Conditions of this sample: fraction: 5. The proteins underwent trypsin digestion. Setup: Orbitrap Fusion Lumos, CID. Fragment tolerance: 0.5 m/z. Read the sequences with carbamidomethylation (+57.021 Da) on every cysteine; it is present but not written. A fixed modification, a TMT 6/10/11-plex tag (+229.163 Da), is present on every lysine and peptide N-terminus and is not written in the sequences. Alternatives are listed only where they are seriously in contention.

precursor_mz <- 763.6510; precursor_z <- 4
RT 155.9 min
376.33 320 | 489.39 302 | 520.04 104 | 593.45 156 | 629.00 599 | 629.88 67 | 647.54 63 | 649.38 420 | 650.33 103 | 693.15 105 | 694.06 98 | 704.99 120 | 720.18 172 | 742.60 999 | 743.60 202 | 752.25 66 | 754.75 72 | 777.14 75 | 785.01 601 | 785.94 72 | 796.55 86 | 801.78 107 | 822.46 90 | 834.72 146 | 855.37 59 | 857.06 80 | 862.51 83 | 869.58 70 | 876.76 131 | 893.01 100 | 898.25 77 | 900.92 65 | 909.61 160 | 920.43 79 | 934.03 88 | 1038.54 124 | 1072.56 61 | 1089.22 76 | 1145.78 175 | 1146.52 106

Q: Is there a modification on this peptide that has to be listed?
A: None.

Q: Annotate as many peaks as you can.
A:
mz,ion
376.33,y1
489.39,y2
520.04,b7^2
593.45,b8^2
629.00,b9^2
649.38,y3
650.33,y3+i
693.15,b10^2
704.99,y10^2
742.60,b11^2
785.01,y11^2
796.55,b5
822.46,b12^2
834.72,y12^2
857.06,b13-H2O^2
909.61,b6
934.03,y14^2
1038.54,b7
1089.22,b17^2
1145.78,b18^2

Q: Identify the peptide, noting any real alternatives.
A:
1. IQDPLIEFAQVCSSDEDILCLK	0.99